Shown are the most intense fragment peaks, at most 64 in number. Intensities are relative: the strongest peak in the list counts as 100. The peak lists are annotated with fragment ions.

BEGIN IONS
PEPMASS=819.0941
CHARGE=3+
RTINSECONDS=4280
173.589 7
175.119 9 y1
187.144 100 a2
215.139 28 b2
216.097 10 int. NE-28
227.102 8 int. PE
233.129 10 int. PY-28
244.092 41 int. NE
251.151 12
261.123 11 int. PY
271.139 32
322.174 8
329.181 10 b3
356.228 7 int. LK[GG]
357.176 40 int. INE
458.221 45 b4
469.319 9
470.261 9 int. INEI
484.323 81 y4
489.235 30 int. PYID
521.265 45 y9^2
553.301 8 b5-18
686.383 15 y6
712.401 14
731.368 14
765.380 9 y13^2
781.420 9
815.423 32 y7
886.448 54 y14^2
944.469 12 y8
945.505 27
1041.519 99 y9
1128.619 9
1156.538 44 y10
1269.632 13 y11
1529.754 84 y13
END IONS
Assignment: TINEILK[GG]PYIDPEESDPVIR 99%
Calculated monoisotopic mass: 2454.2642 Da | Mass error: -1.5 ppm | Cleavages seen: 13 of 19 | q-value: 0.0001 | Source protein: Box C/D snoRNA protein 1 (Znhit6, Q3UFB2) | Protein positions: 360-379 | Species: Mus musculus | Measured neutral mass: 2454.260 Da | Residues the ladder does not order: T1-I2, P8-Y9, S15-D16, P17-I19

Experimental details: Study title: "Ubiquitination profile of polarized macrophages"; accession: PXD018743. The sample derives from Mus musculus. Sample details: material: macrophages; treatment: vehicle (PBS); extract: K-ε-GG ubiquitin remnant peptide enrichment. Proteins were cut into peptides with trypsin. Recorded with HCD fragmentation (instrument: Q Exactive).